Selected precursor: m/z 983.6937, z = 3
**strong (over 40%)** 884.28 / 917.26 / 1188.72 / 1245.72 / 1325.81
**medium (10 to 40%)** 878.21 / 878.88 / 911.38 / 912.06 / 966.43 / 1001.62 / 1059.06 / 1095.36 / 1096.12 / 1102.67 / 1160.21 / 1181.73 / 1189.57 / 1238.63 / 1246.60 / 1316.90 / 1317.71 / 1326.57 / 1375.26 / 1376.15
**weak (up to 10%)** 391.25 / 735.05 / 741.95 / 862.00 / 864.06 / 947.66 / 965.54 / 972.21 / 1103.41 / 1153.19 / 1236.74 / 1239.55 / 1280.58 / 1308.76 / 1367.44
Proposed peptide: unknown
Neutral mass: 2948.059 Da

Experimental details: The sample under study is from Homo sapiens. Conditions of this sample: material: carotid atherosclerotic plaque tissue; clinical group: carotid atherosclerosis; method: SDS-PAGE in-gel tryptic digest, label-free LC-MS/MS; fraction: gel band 5. The protease here was trypsin. Fragmentation mode: CID. MS2 resolution: low (0.5 m/z tolerance).